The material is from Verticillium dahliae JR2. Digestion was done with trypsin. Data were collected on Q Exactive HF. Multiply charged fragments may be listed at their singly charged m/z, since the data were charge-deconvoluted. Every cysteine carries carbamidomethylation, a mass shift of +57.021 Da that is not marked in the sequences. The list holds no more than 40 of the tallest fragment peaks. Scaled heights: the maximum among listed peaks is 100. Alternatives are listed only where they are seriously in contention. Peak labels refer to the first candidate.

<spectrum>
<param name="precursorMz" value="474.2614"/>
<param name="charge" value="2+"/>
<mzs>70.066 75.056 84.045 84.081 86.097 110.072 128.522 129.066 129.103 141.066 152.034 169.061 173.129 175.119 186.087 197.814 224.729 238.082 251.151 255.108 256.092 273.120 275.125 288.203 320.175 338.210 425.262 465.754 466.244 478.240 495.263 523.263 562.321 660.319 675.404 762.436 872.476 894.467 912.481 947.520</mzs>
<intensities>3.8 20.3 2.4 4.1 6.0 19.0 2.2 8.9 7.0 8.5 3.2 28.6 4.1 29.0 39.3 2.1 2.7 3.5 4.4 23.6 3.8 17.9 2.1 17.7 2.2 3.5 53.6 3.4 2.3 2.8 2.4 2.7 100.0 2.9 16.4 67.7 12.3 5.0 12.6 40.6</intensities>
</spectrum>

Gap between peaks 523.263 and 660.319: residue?
Peak-to-peak difference 137.056; matches histidine (H), residue mass 137.059.

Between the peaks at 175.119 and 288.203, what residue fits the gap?
The spacing of 113.084 matches leucine or isoleucine (L/I), whose residue mass is 113.084.

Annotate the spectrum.
y1 = 175.119, y2 = 288.203, y3 = 425.262, y4 = 562.321, y5 = 675.404, y5²⁺ = 338.210, y6 = 762.436, b2 = 186.087, b3 = 273.120, b5 = 523.263, b6 = 660.319, b2-NH3 = 169.061, b3-H2O = 255.108, b3-NH3 = 256.092, p-NH3²⁺ = 465.754, p = 947.520, internal-IH = 251.151, internal-HH = 275.125, internal-QSIH = 466.244, imm. Q-NH3 = 84.045, imm. L/I = 86.097, imm. H = 110.072

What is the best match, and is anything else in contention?
GQSIHHIR
Est. probability: 0.99
Not ruled out: n/a

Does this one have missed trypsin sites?
No missed cleavages.